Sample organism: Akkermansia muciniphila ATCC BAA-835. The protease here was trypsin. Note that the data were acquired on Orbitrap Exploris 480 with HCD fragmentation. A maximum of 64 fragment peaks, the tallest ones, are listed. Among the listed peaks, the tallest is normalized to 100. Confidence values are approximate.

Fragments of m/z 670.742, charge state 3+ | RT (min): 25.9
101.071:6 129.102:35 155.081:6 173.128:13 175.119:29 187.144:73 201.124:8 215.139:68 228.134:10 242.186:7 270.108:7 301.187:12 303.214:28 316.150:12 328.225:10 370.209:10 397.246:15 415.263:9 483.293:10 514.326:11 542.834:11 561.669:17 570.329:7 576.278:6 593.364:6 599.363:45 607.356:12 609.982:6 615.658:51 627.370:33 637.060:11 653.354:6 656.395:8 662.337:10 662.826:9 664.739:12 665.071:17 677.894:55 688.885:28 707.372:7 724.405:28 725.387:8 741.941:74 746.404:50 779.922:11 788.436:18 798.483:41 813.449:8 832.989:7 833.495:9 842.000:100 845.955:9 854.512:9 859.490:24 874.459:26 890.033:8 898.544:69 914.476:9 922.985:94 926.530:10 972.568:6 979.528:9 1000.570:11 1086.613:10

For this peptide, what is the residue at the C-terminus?
Arginine [R].

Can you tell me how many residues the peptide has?
17 residues long.

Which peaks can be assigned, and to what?
y1 +R (175.119), y2 +K (303.214), y8^2 (514.326), y10^2 +PE (627.370), y11^2 +T (677.894), y12^2 +K (741.941), y13^2 +L (798.483), y14^2 +S (842.000), y14^3 (561.669), y15^2 +L (898.544), y15^3 (599.363), y16^3 +L (637.060), b2 +TL (215.139), b3 +L (328.225), b15^2 (854.512), y9-17^2 (570.329), y14-18^2 (832.989), y15-17^2 (890.033), b4-18 (397.246), a2 (187.144), p-18^3 (664.739), p-17^3 (665.071), internal LS-28 (173.128), internal LS (201.124), internal LK (242.186), y14-18^2 13C (833.495)

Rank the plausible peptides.
TLLSLKTPEVIIRNEKR
Match probability: 99%